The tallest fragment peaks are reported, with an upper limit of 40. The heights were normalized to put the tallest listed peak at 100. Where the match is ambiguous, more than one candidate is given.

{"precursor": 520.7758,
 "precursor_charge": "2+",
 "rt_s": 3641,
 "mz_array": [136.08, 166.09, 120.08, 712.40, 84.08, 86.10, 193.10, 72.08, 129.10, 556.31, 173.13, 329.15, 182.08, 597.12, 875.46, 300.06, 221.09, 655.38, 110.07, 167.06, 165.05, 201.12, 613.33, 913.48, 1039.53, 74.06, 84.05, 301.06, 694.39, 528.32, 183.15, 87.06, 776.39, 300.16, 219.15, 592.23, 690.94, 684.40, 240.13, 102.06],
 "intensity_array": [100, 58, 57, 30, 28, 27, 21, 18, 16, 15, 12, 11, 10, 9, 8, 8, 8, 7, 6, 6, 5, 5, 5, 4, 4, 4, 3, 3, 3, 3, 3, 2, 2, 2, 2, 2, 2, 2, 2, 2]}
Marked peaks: 72.08 V immonium | 84.05 E-H2O immonium | 84.08 K-NH3 immonium | 102.06 E immonium | 120.08 F immonium | 136.08 Y immonium | 166.09 y1 | 193.10 internal GY-CO | 221.09 internal GY | 240.13 b2-NH3 | 300.16 internal AEV | 329.15 y2 | 528.32 a5 | 556.31 b5 | 655.38 b6 | 684.40 a7 | 694.39 b7-H2O | 712.40 b7 | 875.46 b8
Candidates:
1. KQAEVVGYF [confident]
Modified residues: none
Formula: C49H73N11O14
Mass error: +3.1 ppm
Matched intensity: 73%
Backbone bonds with an ion: 4 of 8
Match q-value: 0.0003
Source protein: WD repeat-containing protein 35 (WDR35, Q9P2L0)
Position in protein: 743-751
Observed mass: 1039.537 Da
Order not fixed by the main ion series: K1-V5

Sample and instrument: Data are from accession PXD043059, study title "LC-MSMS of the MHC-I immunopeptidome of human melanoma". The sample was prepared from Homo sapiens. Sample conditions: extract: MHC class I immunoprecipitated peptides. No digest: the peptides were measured without adding a protease. These spectra were measured on orbitrap.